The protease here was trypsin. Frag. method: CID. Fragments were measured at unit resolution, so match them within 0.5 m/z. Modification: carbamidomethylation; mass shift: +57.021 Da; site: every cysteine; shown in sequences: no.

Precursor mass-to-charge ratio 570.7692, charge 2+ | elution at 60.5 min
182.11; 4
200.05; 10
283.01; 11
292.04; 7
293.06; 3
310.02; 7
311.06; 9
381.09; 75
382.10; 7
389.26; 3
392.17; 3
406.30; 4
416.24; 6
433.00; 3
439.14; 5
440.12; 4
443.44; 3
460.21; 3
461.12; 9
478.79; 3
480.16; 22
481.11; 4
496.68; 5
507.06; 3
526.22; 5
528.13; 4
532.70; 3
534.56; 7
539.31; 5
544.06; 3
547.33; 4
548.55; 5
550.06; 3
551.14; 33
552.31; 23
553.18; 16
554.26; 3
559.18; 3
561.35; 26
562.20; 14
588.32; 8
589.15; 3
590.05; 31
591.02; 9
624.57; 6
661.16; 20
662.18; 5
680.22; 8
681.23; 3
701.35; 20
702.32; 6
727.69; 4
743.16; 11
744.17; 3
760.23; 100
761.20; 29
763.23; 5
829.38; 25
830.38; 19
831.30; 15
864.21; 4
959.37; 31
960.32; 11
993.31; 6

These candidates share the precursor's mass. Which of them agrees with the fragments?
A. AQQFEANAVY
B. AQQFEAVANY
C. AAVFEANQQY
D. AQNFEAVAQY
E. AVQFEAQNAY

D fits best. The matched b and y ions number 3 for A, 3 for B, 7 for C, 13 for D and 2 for E.

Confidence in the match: near certain, 99%
Annotation: b(2) 200.05; y(2)-H2O 292.04; y(2) 310.02; y(3) 381.09; y(3) M+1 382.10; b(4) 461.12; y(4) 480.16; y(4) M+1 481.11; y(5) 551.14; b(5) 590.05; b(5) M+1 591.02; b(6) 661.16; y(6) 680.22; y(6) M+1 681.23; b(7)-NH3 743.16; b(7)-NH3 M+1 744.17; b(7) 760.23; b(7) M+1 761.20; b(9) 959.37; b(9) M+1 960.32